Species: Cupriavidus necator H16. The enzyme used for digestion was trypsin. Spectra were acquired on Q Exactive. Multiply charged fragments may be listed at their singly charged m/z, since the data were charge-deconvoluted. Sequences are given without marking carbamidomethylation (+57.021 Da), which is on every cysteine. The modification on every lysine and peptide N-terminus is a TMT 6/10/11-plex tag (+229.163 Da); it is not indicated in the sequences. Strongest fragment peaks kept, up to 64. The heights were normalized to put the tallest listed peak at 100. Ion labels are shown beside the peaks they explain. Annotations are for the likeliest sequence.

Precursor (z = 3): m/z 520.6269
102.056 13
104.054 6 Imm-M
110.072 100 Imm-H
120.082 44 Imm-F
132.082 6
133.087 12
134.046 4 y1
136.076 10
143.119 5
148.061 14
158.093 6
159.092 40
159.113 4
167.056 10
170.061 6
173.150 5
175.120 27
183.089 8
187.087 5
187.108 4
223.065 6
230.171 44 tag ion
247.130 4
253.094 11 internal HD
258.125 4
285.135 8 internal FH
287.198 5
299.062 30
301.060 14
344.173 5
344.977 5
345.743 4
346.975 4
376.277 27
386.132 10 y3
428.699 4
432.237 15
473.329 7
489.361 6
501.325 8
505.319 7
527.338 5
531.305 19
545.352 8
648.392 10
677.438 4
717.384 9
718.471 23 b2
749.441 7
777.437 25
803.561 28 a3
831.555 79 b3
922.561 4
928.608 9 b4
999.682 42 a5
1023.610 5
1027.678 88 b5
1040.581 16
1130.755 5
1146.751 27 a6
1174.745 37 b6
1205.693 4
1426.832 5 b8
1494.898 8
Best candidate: MKIPVFHDD - good, 95%
Calculated monoisotopic mass: 1558.8583 Da
Mass error: +0.3 ppm
Intensity explained: 55%
Bonds covered: 6 of 8
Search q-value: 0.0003
Protein: Malic enzyme (NAD-binding) (maeA, Q0K6Z3)
Position in protein: 170-178
Neutral mass: 1558.859 Da